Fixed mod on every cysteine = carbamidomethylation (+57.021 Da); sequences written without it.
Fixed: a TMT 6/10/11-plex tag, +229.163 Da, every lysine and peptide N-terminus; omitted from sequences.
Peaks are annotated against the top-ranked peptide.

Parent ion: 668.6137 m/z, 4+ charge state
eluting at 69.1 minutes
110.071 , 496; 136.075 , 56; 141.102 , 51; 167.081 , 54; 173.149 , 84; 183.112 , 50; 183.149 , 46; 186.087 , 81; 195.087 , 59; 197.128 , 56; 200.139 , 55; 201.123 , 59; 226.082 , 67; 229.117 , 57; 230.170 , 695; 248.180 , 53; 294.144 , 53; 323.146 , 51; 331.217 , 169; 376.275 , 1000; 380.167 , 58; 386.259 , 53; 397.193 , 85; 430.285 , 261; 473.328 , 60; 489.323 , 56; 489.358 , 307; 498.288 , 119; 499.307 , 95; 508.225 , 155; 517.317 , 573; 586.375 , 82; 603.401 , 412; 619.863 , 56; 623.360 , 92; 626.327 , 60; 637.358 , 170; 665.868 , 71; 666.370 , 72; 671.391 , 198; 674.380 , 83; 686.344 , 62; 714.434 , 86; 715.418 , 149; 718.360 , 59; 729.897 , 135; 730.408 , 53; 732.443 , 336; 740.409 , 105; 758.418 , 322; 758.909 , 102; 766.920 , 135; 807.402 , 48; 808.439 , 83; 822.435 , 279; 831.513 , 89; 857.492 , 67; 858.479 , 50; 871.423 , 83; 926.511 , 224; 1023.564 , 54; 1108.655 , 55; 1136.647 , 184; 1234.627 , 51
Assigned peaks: y1 376.275, y2 489.358, y3 603.401, y4 732.443, y5 831.513, b1 331.217, b2 430.285, b3 517.317, b5 671.391, b6 758.418, b7 857.492, b10 1234.627, b11 2+ 686.344, b14 2+ 807.402, b15 2+ 871.423, y3-NH3 586.375, y4-H2O 714.434, y4-NH3 715.418, b3-H2O 499.307, b6-H2O 740.409, b8-H3PO4 926.511, b9-H3PO4 1023.564, b10-H3PO4 1136.647, b11-H3PO4 2+ 637.358, b12-H3PO4 2+ 665.868, b13-H3PO4 2+ 729.897, b15-H3PO4 2+ 822.435, a3 489.323, GQ internal 186.087, HG internal 195.087, VE-CO internal 201.123, VE internal 229.117, HGQ internal 323.146, HGQG internal 380.167, H immonium 110.071, intact tag 230.170, b12-H3PO4 2+ isotope 666.370
Peptide candidates: {"TVSPGSVS[+79.9663]PIHGQGQVVENLK": "99%"}
PTMs: phosphorylation on S8
Elemental formula: C108[13C]8H194N29[15N]2O38P
Theoretical neutral mass: 2670.4148 Da
Precursor mass error: +4.1 ppm
Explained intensity: 79%
Protein match: Intersectin-2 (ITSN2, Q9NZM3)
Protein's organism: Homo sapiens
Residues whose order the peaks leave open: P4-G5, S8-I10, G12-G14

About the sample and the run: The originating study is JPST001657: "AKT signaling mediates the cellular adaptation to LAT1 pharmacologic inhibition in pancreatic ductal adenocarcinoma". The sample material stems from Homo sapiens. Proteins were digested with trypsin. Run on Q Exactive.